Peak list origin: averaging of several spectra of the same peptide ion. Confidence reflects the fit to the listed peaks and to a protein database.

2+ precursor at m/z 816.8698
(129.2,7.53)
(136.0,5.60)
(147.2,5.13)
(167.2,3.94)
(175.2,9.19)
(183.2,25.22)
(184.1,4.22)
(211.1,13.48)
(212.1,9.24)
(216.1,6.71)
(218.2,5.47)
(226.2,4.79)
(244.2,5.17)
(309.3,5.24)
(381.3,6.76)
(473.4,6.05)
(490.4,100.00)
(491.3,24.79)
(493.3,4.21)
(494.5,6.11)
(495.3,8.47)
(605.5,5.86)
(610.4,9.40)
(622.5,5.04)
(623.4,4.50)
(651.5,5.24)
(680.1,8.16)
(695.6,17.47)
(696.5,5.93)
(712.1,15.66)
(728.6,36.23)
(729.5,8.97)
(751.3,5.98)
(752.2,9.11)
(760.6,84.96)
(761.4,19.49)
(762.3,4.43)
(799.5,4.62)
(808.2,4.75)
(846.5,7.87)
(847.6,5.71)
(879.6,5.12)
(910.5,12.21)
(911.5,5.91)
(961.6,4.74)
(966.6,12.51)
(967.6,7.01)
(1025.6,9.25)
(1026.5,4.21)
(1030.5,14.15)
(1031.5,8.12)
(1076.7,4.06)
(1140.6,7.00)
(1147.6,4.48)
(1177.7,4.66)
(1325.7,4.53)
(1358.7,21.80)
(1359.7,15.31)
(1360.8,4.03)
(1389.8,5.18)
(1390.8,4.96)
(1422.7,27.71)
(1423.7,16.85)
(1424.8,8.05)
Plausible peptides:
1. LPPNADDGTM(ox)DPAFR - 99%
Modified residues: oxidation on M10 | Molecular formula: C69H105N19O25S | Bond coverage: 9 of 14
Identified fragments: {"y1": 175.2, "a2": 183.2, "b2": 211.1, "y4-NH3": 473.4, "y4": 490.4, "y4 M+1": 491.3, "b5": 493.3, "y5": 605.5, "y13++": 712.1, "y14++": 760.6, "parent-H2O++": 808.2, "y8": 910.5, "y8 M+1": 911.5, "y9": 1025.6, "y9 M+1": 1026.5, "y10": 1140.6, "y12": 1325.7, "y13": 1422.7, "y13 M+1": 1423.7}

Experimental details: Sampled organism(s): Zea mays. How were the ions fragmented? By HCD. Expect fragment mass errors of up to 0.5 m/z.